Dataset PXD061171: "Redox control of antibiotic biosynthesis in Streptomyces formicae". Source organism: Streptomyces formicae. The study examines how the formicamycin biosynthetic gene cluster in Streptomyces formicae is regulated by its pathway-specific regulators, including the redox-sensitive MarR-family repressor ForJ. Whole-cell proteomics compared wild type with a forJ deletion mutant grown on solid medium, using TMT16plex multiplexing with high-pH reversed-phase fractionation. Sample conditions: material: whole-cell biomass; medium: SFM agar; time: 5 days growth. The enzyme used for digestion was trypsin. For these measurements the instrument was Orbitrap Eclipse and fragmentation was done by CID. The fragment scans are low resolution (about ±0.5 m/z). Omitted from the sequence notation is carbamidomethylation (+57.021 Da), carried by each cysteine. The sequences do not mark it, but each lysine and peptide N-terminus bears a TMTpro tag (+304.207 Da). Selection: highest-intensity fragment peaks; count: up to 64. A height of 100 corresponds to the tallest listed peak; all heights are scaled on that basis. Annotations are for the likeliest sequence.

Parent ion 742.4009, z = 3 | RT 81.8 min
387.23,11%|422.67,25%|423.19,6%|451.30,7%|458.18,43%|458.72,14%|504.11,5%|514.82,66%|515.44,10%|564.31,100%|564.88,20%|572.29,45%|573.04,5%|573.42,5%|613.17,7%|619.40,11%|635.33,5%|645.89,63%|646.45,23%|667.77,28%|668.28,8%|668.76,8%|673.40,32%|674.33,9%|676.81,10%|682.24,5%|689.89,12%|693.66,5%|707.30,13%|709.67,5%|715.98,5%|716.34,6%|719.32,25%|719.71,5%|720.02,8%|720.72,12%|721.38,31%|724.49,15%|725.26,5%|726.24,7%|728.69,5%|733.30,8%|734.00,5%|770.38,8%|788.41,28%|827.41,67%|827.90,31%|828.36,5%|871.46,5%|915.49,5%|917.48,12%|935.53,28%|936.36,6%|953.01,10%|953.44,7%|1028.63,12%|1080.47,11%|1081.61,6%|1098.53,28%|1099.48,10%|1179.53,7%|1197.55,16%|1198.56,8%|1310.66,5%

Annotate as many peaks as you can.
387.23: b5++
514.82: b8++
564.31: b9++
572.29: y5
619.40: b3
645.89: b10++
673.40: y6
674.33: y6 iso1
716.34: b4
719.32: b11++
770.38: y7-H2O
788.41: y7
827.41: b13++
915.49: b7
917.48: y8-H2O or b15-H2O++
935.53: y8
936.36: y8 iso1
953.01: b16-H2O++
1028.63: b8
1098.53: y9
1099.48: y9 iso1
1197.55: y10
1198.56: y10 iso1
1310.66: y11

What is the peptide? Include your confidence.
VTNPGAAIVYFDTPTAQR, almost certain, 99%

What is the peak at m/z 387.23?
m/z 387.23 is b5++: the first 5 residues (VTNPG), charge 2+.